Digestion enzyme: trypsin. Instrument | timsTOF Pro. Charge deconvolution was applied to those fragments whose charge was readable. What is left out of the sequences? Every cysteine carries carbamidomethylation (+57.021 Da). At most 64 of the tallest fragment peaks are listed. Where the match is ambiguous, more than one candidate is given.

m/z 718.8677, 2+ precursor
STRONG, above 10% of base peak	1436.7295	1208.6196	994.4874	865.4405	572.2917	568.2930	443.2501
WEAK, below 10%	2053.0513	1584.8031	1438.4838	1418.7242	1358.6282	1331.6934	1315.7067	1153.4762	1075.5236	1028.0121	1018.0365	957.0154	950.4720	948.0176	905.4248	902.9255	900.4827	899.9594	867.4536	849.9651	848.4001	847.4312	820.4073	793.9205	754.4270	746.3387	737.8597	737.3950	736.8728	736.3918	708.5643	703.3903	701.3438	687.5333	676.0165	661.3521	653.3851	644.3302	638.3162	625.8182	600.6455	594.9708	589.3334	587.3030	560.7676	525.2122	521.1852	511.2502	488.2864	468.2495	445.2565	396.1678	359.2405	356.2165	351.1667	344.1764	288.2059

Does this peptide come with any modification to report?
The answer is yes: hydroxyisobutyrylation on K3.

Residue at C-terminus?
The residue is arginine (R).

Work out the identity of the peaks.
y2 at 288.2059 | y3 at 359.2405 | y4 at 488.2864 | y5 at 589.3334 | y6 at 736.3918 | y7 at 865.4405 | y8 at 994.4874 | y9 at 1208.6196 | y10^2+ at 661.3521 | b3 at 443.2501 | b4 at 572.2917 | b5 at 701.3438 | b5^2+ at 351.1667 | b6 at 848.4001 | y7-H2O at 847.4312 | a6 at 820.4073 | prec at 1436.7295

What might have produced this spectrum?
DLK[+86.0368]EEFTEALR (90%)

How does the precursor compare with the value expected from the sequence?
Theory gives m/z 718.8670; the error is then +1.0 ppm.

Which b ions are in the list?
b3, b4, b5 and b6.

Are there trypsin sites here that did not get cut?
No missed cleavages.